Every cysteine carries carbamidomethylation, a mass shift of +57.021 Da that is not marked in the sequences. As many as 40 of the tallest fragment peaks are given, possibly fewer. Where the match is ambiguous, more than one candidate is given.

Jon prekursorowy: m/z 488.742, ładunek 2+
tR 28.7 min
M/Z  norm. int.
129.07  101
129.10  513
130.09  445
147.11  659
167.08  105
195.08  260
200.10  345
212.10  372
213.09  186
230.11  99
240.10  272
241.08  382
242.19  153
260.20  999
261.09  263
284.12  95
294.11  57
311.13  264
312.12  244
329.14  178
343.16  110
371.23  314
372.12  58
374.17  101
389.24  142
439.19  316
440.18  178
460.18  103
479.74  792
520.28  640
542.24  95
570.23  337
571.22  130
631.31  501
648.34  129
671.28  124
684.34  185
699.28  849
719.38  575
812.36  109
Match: QEAQMELK
Assignment confidence: almost certain
Could also be: nothing close
Monoisotopic mass: 975.4695 Da; Cleavages seen: 6 of 7; Protein's organism: Homo sapiens; Order not shown by the fragments: Q1-E2
Fragment assignments: 129.10 = y1-H2O; 130.09 = y1-NH3; 147.11 = y1; 200.10 = AQ internal; 230.11 = a2; 240.10 = b2-H2O; 241.08 = b2-NH3; 242.19 = y2-H2O; 260.20 = y2; 261.09 = ME internal; 311.13 = b3-H2O; 312.12 = b3-NH3; 329.14 = b3; 371.23 = y3-H2O; 374.17 = MEL internal; 389.24 = y3; 439.19 = b4-H2O; 440.18 = b4-NH3; 479.74 = prec-H2O++; 520.28 = y4; 570.23 = b5-H2O; 631.31 = y5-NH3; 648.34 = y5; 699.28 = b6-H2O; 719.38 = y6; 812.36 = b7-H2O

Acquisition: Organism: Homo sapiens. Enzyme: trypsin. Fragmentation = HCD.